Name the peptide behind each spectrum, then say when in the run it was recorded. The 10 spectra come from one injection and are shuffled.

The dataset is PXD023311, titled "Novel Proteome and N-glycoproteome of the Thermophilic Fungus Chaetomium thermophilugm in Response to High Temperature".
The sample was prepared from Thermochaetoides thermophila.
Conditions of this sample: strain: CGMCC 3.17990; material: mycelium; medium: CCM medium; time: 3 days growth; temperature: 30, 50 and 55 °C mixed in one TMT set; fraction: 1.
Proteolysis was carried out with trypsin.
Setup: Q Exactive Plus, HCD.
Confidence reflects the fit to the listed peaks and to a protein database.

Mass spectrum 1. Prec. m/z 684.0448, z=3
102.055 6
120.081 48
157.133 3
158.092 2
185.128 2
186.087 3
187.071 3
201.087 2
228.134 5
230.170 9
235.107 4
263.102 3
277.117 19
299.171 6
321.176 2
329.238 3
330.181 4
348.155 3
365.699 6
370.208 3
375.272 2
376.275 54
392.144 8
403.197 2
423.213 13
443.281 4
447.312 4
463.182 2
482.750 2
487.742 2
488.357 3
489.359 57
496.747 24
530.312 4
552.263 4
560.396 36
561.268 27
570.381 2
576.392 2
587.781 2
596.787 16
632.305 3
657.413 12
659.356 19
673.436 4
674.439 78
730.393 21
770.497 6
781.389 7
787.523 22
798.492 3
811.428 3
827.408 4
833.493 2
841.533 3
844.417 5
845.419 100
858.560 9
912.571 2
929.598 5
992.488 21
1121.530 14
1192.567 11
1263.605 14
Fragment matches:
m/z 102.06: E immonium
m/z 120.08: F immonium
m/z 157.13: AI-CO internal
m/z 158.09: NA-CO internal
m/z 185.13: AI internal
m/z 186.09: NA internal
m/z 187.07: AD internal
m/z 201.09: EA internal
m/z 228.13: IN internal
m/z 230.17: whole tag
m/z 235.11: DF-CO internal
m/z 263.10: DF internal
m/z 277.12: FE internal
m/z 299.17: AIN internal
m/z 329.24: b1
m/z 348.16: FEA internal
m/z 370.21: AAIN internal
m/z 376.28: y1
m/z 392.14: DFE internal
m/z 443.28: b2
m/z 463.18: EADF internal
m/z 489.36: y2
m/z 530.31: b3
m/z 560.40: y3
m/z 657.41: y4-NH3
m/z 659.36: b4
m/z 674.44: y4
m/z 730.39: b5
m/z 770.50: y5-NH3
m/z 787.52: y5
m/z 827.41: b6-H2O
m/z 841.53: y6-NH3
m/z 845.42: b6
m/z 858.56: y6
m/z 912.57: y7-NH3
m/z 929.60: y7
m/z 992.49: b7
m/z 1121.53: b8
m/z 1192.57: b9
m/z 1263.61: b10
Shortlist:
1. [TMT6plex]-VNSEADFEAAINALK[TMT6plex] (very high, 99%)
Recorded at 33.0 min

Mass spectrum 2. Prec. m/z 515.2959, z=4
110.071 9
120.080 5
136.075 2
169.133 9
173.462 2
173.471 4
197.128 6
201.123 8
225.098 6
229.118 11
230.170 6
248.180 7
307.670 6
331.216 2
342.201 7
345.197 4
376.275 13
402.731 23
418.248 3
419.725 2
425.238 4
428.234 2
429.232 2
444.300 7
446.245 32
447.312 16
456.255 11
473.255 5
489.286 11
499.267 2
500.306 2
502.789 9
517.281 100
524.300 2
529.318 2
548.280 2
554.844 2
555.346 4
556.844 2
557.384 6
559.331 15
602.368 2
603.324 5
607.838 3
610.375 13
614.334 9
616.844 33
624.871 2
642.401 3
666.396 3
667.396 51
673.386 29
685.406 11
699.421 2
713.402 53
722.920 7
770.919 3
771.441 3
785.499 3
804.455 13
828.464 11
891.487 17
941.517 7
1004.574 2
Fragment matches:
m/z 110.07: H immonium
m/z 136.08: Y immonium
m/z 169.13: PV-CO internal
m/z 197.13: PV internal
m/z 201.12: LS internal
m/z 225.10: SH internal
m/z 229.12: ID internal
m/z 230.17: whole tag
m/z 342.20: IDL internal
m/z 345.20: b1
m/z 376.28: y1
m/z 402.73: y5 2+
m/z 418.25: a2
m/z 425.24: PVID internal
m/z 428.23: b2-H2O
m/z 429.23: DLLS internal
m/z 446.25: b2
m/z 447.31: y2
m/z 489.29: a3
m/z 499.27: b3-H2O
m/z 502.79: y7 2+
m/z 517.28: b3
m/z 559.33: y8 2+
m/z 607.84: y9-H2O 2+
m/z 610.38: y3
m/z 614.33: b4
m/z 616.84: y9 2+
m/z 667.40: y4
m/z 673.39: y10 2+
m/z 685.41: a5
m/z 713.40: b5
m/z 722.92: y11 2+
m/z 771.44: y12 2+
m/z 804.46: y5
m/z 891.49: y6
m/z 941.52: b7
m/z 1004.57: y7
Shortlist:
1. [TMT6plex]-DTAPVIDLLSHGYAK[TMT6plex] (very high, 99%)
Recorded at 29.0 min

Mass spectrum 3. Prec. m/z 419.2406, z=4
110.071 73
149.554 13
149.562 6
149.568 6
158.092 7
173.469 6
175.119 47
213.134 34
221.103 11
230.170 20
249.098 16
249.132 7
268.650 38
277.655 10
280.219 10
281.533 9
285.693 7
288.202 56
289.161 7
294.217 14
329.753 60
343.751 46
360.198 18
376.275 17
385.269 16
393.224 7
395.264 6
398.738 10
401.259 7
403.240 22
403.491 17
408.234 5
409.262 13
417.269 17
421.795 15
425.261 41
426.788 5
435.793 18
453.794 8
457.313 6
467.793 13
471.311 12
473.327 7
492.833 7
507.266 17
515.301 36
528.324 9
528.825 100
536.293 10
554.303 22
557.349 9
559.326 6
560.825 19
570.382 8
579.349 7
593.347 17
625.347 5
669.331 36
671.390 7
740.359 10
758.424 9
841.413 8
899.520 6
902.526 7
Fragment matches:
m/z 110.07: H immonium
m/z 158.09: y1-NH3
m/z 175.12: y1
m/z 213.13: y3 2+
m/z 230.17: whole tag
m/z 268.65: y4-H2O 2+
m/z 277.66: y4 2+
m/z 288.20: y2
m/z 294.22: b1 2+
m/z 343.75: b2 2+
m/z 403.24: precursor-CH4SO 4+
m/z 403.49: precursor-CH4SO 4+ M+1
m/z 408.23: y3-NH3
m/z 417.27: b3 2+
m/z 425.26: y3
m/z 467.79: b4 2+
m/z 536.29: y4-H2O
m/z 554.30: y4
m/z 560.83: b6 2+
m/z 625.35: b7 2+
m/z 669.33: y5
m/z 841.41: y7
Shortlist:
1. [TMT6plex]-K[TMT6plex]VM[Oxidation]TADEHLR (very high, 99%)
Recorded at 8.6 min

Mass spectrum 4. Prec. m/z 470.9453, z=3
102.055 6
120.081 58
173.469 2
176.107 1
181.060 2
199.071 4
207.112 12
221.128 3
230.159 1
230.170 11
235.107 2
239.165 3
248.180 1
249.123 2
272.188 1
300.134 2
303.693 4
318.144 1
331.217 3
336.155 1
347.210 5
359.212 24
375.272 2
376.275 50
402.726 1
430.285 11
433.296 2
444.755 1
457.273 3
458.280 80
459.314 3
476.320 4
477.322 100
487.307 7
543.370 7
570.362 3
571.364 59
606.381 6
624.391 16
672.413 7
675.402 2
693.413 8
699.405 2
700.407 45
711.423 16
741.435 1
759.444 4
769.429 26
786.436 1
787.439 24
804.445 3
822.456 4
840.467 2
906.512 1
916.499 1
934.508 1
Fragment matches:
m/z 102.06: E immonium
m/z 120.08: F immonium
m/z 207.11: SF-CO internal
m/z 221.13: FT-CO internal
m/z 230.16: y2-H2O 2+
m/z 230.17: whole tag
m/z 235.11: SF internal
m/z 239.17: y2 2+
m/z 249.12: FT internal
m/z 303.69: y3-H2O 2+
m/z 318.14: SFT-H2O internal
m/z 331.22: a1
m/z 336.16: SFT internal
m/z 347.21: y4-H2O 2+
m/z 359.21: b1
m/z 376.28: y1
m/z 430.29: a2
m/z 458.28: b2
m/z 459.31: y2-H2O
m/z 477.32: y2
m/z 543.37: a3
m/z 571.36: b3
m/z 606.38: y3-H2O
m/z 624.39: y3
m/z 672.41: a4
m/z 693.41: y4-H2O
m/z 700.41: b4
m/z 711.42: y4
m/z 759.44: a5
m/z 769.43: b5-H2O
m/z 787.44: b5
m/z 822.46: y5-H2O
m/z 840.47: y5
m/z 906.51: a6
m/z 916.50: b6-H2O
m/z 934.51: b6
Shortlist:
1. [TMT6plex]-EVIESFTK[TMT6plex] (very high, 99%)
Recorded at 22.8 min

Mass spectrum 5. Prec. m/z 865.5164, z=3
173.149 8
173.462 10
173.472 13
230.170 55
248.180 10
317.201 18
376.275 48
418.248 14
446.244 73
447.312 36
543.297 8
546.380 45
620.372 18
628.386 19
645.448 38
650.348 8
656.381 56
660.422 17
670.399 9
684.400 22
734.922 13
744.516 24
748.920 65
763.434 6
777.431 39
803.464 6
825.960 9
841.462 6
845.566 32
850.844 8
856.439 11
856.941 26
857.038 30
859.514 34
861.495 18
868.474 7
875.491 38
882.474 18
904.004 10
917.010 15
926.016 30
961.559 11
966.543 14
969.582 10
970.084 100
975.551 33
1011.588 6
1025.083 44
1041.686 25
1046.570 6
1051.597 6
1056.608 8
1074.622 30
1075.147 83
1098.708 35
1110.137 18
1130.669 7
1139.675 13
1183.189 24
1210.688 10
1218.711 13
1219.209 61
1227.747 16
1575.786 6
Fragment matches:
m/z 230.17: whole tag
m/z 317.20: b1
m/z 376.28: y1
m/z 418.25: a2
m/z 446.24: b2
m/z 447.31: y2
m/z 543.30: b3
m/z 546.38: y3
m/z 620.37: b7 2+
m/z 628.39: a4
m/z 645.45: y4
m/z 656.38: b4
m/z 684.40: b8 2+
m/z 744.52: y5
m/z 748.92: b9 2+
m/z 777.43: b10 2+
m/z 825.96: b11 2+
m/z 841.46: PEK[TMT6plex]QE internal
m/z 845.57: y6
m/z 857.04: y12 2+
m/z 859.51: precursor-H2O 3+
m/z 875.49: b12 2+
m/z 882.47: b6
m/z 917.01: b13-H2O 2+
m/z 926.02: b13 2+
m/z 966.54: b14-H2O 2+
m/z 970.08: y14 2+
m/z 975.55: b14 2+
m/z 1025.08: b15 2+
m/z 1041.69: y8
m/z 1074.62: b16 2+
m/z 1075.15: y16 2+
m/z 1098.71: y9
m/z 1110.14: b17 2+
m/z 1130.67: y17-H2O 2+
m/z 1139.68: y17 2+
m/z 1227.75: y10
Shortlist:
1. [TMT6plex]-SEPIPEK[TMT6plex]QEGPVTVVVAK[TMT6plex] (very high, 99%)
Recorded at 20.3 min

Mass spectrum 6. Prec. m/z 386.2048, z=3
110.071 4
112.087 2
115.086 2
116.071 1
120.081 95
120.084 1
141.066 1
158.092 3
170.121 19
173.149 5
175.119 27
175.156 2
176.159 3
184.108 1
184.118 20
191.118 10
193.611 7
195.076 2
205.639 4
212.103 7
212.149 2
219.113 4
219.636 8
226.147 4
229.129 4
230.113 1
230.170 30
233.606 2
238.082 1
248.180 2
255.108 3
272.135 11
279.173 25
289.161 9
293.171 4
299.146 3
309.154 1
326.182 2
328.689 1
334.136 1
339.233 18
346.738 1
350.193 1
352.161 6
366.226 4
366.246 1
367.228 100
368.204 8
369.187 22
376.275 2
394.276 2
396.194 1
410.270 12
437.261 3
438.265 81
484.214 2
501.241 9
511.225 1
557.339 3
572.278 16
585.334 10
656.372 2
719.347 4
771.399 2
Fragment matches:
m/z 110.07: H immonium
m/z 112.09: R-NH3 immonium
m/z 120.08: F immonium
m/z 158.09: y1-NH3
m/z 175.12: y1
m/z 184.11: PN-CO internal
m/z 184.12: b1 2+
m/z 191.12: AF-CO internal
m/z 193.61: y3 2+
m/z 212.10: PN internal
m/z 219.11: AF internal
m/z 219.64: b2 2+
m/z 230.17: whole tag
m/z 272.14: y2-NH3
m/z 289.16: y2
m/z 293.17: b3 2+
m/z 328.69: b4 2+
m/z 334.14: FAD internal
m/z 339.23: a1
m/z 367.23: b1
m/z 368.20: y3-H2O
m/z 369.19: y3-NH3
m/z 410.27: a2
m/z 438.27: b2
m/z 484.21: y4-NH3
m/z 501.24: y4
m/z 557.34: a3
m/z 572.28: y5
m/z 585.33: b3
m/z 656.37: b4
m/z 719.35: y6
m/z 771.40: b5
Shortlist:
1. [TMT6plex]-HAFADPNR (very high, 99%)
Recorded at 7.9 min

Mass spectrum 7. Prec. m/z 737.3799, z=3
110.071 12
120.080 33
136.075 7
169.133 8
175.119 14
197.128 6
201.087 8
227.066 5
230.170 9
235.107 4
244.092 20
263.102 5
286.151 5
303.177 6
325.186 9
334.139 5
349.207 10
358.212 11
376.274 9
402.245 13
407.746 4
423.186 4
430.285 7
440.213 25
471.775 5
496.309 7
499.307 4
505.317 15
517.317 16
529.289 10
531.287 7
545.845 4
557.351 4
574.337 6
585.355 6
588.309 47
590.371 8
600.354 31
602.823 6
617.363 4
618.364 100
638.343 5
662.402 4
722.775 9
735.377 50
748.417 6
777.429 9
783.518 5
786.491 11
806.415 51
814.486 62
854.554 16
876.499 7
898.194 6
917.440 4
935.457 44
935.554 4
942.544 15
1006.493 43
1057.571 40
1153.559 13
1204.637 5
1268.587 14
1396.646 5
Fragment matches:
m/z 120.08: F immonium
m/z 169.13: PV-CO internal
m/z 175.12: y1
m/z 197.13: PV internal
m/z 201.09: AE internal
m/z 230.17: whole tag
m/z 235.11: DF-CO internal
m/z 244.09: QD internal
m/z 263.10: DF internal
m/z 286.15: y2-NH3
m/z 303.18: y2
m/z 325.19: PVQ internal
m/z 334.14: DFA internal
m/z 402.25: y3
m/z 430.29: b2
m/z 440.21: PVQD internal
m/z 499.31: b3-H2O
m/z 517.32: b3
m/z 531.29: y4
m/z 588.31: y5
m/z 590.37: a4
m/z 600.35: b4-H2O
m/z 618.36: b4
m/z 735.38: y6
m/z 786.49: a6
m/z 806.42: y7
m/z 814.49: b6
m/z 917.44: y8-H2O
m/z 935.46: y8
m/z 942.54: b7
m/z 1006.49: y9
m/z 1057.57: b8
m/z 1153.56: y10
m/z 1204.64: b9
m/z 1268.59: y11
m/z 1396.65: y12
Shortlist:
1. [TMT6plex]-SLSTPVQDFAEAFGEVQR (very high, 99%)
Recorded at 33.8 min

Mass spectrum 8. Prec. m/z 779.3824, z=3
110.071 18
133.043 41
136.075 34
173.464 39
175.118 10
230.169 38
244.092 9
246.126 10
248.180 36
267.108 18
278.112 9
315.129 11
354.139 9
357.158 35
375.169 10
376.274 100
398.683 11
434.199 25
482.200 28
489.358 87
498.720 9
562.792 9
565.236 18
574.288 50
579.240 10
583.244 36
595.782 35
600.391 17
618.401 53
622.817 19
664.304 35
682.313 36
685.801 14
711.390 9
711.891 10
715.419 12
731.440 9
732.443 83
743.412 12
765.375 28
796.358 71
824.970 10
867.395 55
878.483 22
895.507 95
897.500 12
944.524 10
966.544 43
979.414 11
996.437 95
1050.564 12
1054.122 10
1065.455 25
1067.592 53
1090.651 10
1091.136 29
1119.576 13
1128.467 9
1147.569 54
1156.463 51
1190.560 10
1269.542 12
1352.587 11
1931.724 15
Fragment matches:
m/z 110.07: H immonium
m/z 133.04: C(cam) immonium
m/z 136.08: Y immonium
m/z 230.17: whole tag
m/z 244.09: NE internal
m/z 267.11: b2
m/z 278.11: YN internal
m/z 315.13: NAE internal
m/z 354.14: b3
m/z 357.16: C[Carbamidomethyl]IT-H2O internal
m/z 375.17: C[Carbamidomethyl]IT internal
m/z 376.27: y1
m/z 398.68: b8 2+
m/z 434.20: b9 2+
m/z 482.20: b5
m/z 489.36: y2
m/z 498.72: b10 2+
m/z 565.24: b6-H2O
m/z 583.24: b6
m/z 600.39: y3-H2O
m/z 618.40: y3
m/z 664.30: b7-H2O
m/z 682.31: b7
m/z 685.80: b13 2+
m/z 715.42: y4-NH3
m/z 732.44: y4
m/z 796.36: b8
m/z 867.40: b9
m/z 878.48: y5-NH3
m/z 895.51: y5
m/z 966.54: y6
m/z 979.41: b10-NH3
m/z 996.44: b10
m/z 1050.56: y7-NH3
m/z 1067.59: y7
m/z 1128.47: a11
m/z 1156.46: b11
m/z 1269.54: b12
m/z 1352.59: b13-H2O
Shortlist:
1. [Acetyl]-SHSGATVNAEC[Carbamidomethyl]ITAYNELK[TMT6plex] (very high, 99%)
Recorded at 22.3 min

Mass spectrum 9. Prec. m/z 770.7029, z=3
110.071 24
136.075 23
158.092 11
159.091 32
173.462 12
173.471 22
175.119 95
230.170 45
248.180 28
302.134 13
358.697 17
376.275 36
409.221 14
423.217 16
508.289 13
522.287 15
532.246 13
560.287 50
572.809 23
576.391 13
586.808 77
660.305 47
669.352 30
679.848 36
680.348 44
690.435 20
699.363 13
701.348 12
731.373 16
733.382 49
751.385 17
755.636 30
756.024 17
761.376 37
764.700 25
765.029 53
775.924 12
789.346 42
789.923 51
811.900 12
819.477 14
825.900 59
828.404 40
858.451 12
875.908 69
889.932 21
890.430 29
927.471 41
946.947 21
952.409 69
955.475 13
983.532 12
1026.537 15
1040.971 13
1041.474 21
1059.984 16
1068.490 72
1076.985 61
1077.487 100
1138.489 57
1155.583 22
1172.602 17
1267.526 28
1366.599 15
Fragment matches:
m/z 136.08: Y immonium
m/z 158.09: y1-NH3
m/z 159.09: W immonium
m/z 175.12: y1
m/z 230.17: whole tag
m/z 358.70: b4 2+
m/z 423.22: b5 2+
m/z 522.29: b7 2+
m/z 532.25: y4
m/z 560.29: b3
m/z 586.81: b8 2+
m/z 660.31: y5
m/z 679.85: b9 2+
m/z 680.35: b9 2+ M+1
m/z 699.36: b4-NH3
m/z 761.38: b10 2+
m/z 764.70: precursor-H2O 3+
m/z 765.03: precursor-NH3 3+
m/z 789.35: y6
m/z 825.90: b11 2+
m/z 828.40: b5-NH3
m/z 875.91: y13 2+
m/z 889.93: b12 2+
m/z 890.43: b12 2+ M+1
m/z 927.47: b6-NH3
m/z 946.95: b13 2+
m/z 952.41: y7
m/z 1026.54: b7-NH3
m/z 1059.98: b15-NH3 2+
m/z 1068.49: b15 2+
m/z 1138.49: y8
m/z 1155.58: b8-NH3
m/z 1172.60: b8
m/z 1267.53: y9
m/z 1366.60: y10
Shortlist:
1. [TMT6plex]-TNDREVVEWYEQNQDR (very high, 99%)
Recorded at 20.6 min

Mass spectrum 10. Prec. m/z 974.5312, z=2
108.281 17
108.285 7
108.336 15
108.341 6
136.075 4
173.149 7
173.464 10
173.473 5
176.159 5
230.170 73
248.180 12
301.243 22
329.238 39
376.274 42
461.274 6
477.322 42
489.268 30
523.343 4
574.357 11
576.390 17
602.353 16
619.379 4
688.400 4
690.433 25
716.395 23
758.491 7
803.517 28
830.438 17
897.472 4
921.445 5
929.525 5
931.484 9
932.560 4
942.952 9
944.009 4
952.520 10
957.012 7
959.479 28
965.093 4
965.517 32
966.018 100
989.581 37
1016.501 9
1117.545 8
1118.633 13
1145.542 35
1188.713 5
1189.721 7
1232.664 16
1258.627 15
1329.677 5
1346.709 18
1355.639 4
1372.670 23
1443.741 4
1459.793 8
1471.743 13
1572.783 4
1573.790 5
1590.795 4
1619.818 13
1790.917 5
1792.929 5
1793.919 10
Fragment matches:
m/z 230.17: whole tag
m/z 301.24: a1
m/z 329.24: b1
m/z 376.27: y1
m/z 461.27: a2
m/z 477.32: y2
m/z 489.27: b2
m/z 574.36: a3
m/z 576.39: y3
m/z 602.35: b3
m/z 688.40: a4
m/z 690.43: y4
m/z 716.40: b4
m/z 803.52: y5
m/z 830.44: b5
m/z 931.48: a6
m/z 932.56: y6
m/z 959.48: b6
m/z 965.52: precursor-H2O 2+
m/z 966.02: precursor-NH3 2+
m/z 989.58: y7
m/z 1016.50: b7
m/z 1117.55: a8
m/z 1118.63: y8
m/z 1145.54: b8
m/z 1232.66: y9
m/z 1258.63: b9
m/z 1329.68: y10-NH3
m/z 1346.71: y10
m/z 1355.64: b10-NH3
m/z 1372.67: b10
m/z 1443.74: a11
m/z 1459.79: y11
m/z 1471.74: b11
m/z 1572.78: b12
m/z 1573.79: b12 M+1
m/z 1619.82: y12
Shortlist:
1. [TMT6plex]-VC[Carbamidomethyl]LNNEGELNVTK[TMT6plex] (very high, 99%)
Recorded at 21.7 min